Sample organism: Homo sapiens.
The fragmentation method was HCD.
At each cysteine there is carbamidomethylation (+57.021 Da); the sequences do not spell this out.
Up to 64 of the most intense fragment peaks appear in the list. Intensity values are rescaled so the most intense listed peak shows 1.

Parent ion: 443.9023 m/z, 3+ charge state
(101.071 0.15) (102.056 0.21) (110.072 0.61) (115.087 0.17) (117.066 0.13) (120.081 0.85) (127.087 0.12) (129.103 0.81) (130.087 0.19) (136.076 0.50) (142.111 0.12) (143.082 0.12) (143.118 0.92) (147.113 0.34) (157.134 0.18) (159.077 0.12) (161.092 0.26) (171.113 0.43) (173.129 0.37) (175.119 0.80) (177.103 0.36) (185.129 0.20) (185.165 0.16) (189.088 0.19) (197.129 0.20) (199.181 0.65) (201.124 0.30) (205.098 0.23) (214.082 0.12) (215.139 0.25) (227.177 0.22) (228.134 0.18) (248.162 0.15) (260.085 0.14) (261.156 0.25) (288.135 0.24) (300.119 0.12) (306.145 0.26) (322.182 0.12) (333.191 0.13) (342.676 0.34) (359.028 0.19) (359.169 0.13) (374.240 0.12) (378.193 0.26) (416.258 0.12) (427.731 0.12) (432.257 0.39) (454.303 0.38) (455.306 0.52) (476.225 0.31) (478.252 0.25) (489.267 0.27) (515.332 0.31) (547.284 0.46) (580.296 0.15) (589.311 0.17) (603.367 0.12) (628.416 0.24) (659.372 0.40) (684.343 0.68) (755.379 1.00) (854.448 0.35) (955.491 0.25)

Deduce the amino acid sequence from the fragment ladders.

At charge 3+, a precursor m/z of 443.9023 gives a neutral mass of 1328.685 Da.

y series, reading in from the C-terminus, initial value water plus a proton (19.018):
y1 175.119: +156.101 = R
y3 333.191: +158.072 = a gap that could be A + S, or G + T
y4 432.257: +99.066 = V
y5 547.284: +115.027 = D
y6 684.343: +137.059 = H
y7 755.379: +71.036 = A
y8 854.448: +99.069 = V
y9 955.491: +101.043 = T
From: last y ion; to: whole peptide (MH+); difference: 374.20 = an unresolved gap

The b ions, taken from the N-terminus, build up from a proton (1.007):
b2 171.113: +170.106 = a gap that could be A + V, or G + L/I
b3 228.134: +57.021 = G

Joining the ladders at b 228.134 and y 955.491: 147.07 = F

What the steps support is <170.106>GFTVAHDV<158.072>R; they leave the rest open.

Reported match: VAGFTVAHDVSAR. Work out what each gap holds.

VA accounts for the 170.106 gap (calc. 170.106).
SA accounts for the 158.072 gap (calc. 158.069).
Calculated mass 1328.684 Da; observed 1328.685 Da.

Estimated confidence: 99%
Peaks accounted for: 110.072 -> imm(H), 120.081 -> imm(F), 143.118 -> a2, 159.077 -> int SA, 171.113 -> b2, 173.129 -> int TV-CO, 175.119 -> y1, 177.103 -> int GF-CO, 201.124 -> int TV, 205.098 -> int GF, 228.134 -> b3, 288.135 -> int GFT-H2O, 306.145 -> int GFT, 333.191 -> y3, 342.676 -> y6++, 378.193 -> y7++, 427.731 -> y8++, 432.257 -> y4, 478.252 -> y9++, 547.284 -> y5, 580.296 -> y11++, 684.343 -> y6, 755.379 -> y7, 854.448 -> y8, 955.491 -> y9